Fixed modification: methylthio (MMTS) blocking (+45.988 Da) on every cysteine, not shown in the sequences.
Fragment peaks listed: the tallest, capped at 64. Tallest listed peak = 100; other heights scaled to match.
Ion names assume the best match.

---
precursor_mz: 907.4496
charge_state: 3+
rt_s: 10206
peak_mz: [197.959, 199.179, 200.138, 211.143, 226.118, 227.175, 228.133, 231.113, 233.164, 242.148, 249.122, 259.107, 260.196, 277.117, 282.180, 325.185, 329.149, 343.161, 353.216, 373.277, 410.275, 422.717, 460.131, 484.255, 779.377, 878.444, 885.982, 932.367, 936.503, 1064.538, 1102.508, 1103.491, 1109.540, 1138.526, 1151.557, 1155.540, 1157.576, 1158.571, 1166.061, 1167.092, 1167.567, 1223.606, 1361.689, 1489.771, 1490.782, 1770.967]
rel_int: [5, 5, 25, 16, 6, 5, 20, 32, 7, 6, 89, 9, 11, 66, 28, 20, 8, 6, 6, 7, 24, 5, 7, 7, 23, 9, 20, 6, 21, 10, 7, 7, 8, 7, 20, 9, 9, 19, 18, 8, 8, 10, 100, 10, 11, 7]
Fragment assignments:
- y2, 260.20
- y3, 373.28
- y6, 779.38
- y7, 878.44
- y8, 1064.54
- y9, 1151.56
- y11, 1361.69
- y12, 1489.77
- y15, 1770.97
- y15²⁺, 885.98
- y16²⁺, 936.50
- y20²⁺, 1166.06
- b2, 277.12
- b2-H2O, 259.11
- b8-H2O, 932.37
- a2, 249.12
- int IL-CO, 199.18
- int AK, 200.14
- int PI, 211.14
- int IL, 227.18
- int IN, 228.13
- int PIA, 282.18
- int IND, 343.16
- int PIAK, 410.28
- int NDDD, 460.13
- int PLSW, 484.26
- y12 M+1, 1490.78
Best hit: EFINDDDTPIAKPLSWVCQEILK - 0.99
Modified residues: only the fixed ones
Theoretical neutral mass: 2719.3237 Da
Error: +1.2 ppm
Bonds covered: 12 of 22
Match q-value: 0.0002
Protein match: Nicotinamide riboside kinase (NRK1, P53915)
Species: Saccharomyces cerevisiae
Measured neutral mass: 2719.327 Da

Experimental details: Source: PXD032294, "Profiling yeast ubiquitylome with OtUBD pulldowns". Organism: Saccharomyces cerevisiae. Sample details: material: whole cell lysate, affinity pulldown eluate; medium: YPD; time: mid-exponential phase. The peptides come from proteins digested with trypsin. The mass spectrometer was Q Exactive.